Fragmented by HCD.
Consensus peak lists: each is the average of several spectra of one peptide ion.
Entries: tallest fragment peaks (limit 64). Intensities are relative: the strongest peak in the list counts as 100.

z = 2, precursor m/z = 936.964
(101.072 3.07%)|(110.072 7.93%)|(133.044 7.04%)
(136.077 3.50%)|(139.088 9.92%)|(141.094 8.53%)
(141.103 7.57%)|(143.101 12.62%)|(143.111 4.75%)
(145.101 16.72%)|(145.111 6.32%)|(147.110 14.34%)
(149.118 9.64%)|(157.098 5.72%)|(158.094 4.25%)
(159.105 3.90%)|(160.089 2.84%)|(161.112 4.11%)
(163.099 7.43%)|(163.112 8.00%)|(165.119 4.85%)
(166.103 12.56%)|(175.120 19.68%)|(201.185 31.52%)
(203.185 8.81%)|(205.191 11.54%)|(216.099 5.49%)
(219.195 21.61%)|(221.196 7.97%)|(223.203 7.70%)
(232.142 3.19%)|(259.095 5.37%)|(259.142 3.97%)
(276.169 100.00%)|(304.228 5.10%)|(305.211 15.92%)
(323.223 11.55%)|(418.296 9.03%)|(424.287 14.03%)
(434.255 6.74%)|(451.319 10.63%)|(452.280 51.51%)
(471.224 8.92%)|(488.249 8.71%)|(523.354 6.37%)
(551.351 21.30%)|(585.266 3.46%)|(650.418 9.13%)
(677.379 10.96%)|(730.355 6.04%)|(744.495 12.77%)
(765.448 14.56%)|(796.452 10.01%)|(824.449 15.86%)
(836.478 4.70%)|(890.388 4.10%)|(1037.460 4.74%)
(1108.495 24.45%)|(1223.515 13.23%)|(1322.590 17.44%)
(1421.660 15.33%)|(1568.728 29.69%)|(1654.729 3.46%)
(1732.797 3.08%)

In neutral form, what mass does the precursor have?
1871.913 Da; that is (m/z − 1.00728) times 2.

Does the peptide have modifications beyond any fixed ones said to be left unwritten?
Yes, modified as follows: an iTRAQ 8-plex tag on the N-terminus and carbamidomethylation on C7.

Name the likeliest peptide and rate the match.
[+304.2054]-FVVDAFC[+57.0215]GANPDTR (99%)

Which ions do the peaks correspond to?
| m/z | ion |
|---|---|
| 133.04 | imm. C(cam) |
| 158.09 | y1-NH3 |
| 175.12 | y1 |
| 259.14 | y2-NH3 |
| 276.17 | y2 |
| 305.21 | whole tag |
| 424.29 | a1 |
| 452.28 | b1 |
| 471.22 | y4-NH3 |
| 488.25 | y4 |
| 523.35 | a2 |
| 551.35 | b2 |
| 585.27 | y5-NH3 |
| 650.42 | b3 |
| 730.36 | y7 |
| 765.45 | b4 |
| 836.48 | b5 |
| 890.39 | y8 |
| 1037.46 | y9 |
| 1108.50 | y10 |
| 1223.52 | y11 |
| 1322.59 | y12 |
| 1421.66 | y13 |

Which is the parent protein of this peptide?
Phosphoenolpyruvate carboxykinase (ATP) (pckA, P22259), residues 119 to 132.

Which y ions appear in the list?
y1, y2, y4, y7, y8, y9, y10, y11, y12 and y13.